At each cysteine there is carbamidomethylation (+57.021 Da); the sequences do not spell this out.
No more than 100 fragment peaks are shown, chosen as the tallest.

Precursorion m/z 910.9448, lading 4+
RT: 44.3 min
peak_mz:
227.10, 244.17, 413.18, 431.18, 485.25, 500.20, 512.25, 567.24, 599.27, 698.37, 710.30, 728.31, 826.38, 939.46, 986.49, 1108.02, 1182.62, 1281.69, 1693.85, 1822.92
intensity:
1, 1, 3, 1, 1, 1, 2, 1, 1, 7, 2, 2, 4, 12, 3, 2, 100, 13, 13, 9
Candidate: ATEESVEVKPVASTSESSEPEWVPVCKPEDLPK (fairly high, 90%)
Formula: C158H250N38O58S; Calculated monoisotopic mass: 3639.7502 Da; Error: -0.0 ppm; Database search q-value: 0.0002; Neutral mass: 3639.750 Da; Stretches of unproven order: A1-E4, S5-S18, P20-W22, P24-V25, C26-K27, P28-L31, P32-K33
Marked peaks:
244.17 → y2
698.37 → y6
986.49 → y8
1182.62 → y10
1281.69 → y11
1693.85 → y14
1822.92 → y15
431.18 → b4
500.20 → b5-H2O
599.27 → b6-H2O
728.31 → b7-H2O
227.10 → internal-EP
413.18 → internal-PEW
485.25 → internal-PVCK
512.25 → internal-PEWV

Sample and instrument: This one is from Chlamydomonas reinhardtii. Conditions of this sample: material: cells, membrane-enriched pellet; treatment: UV-B; time: 16 h; medium: High Salt Medium. For digestion, trypsin was used. Instrument = Q Exactive HF.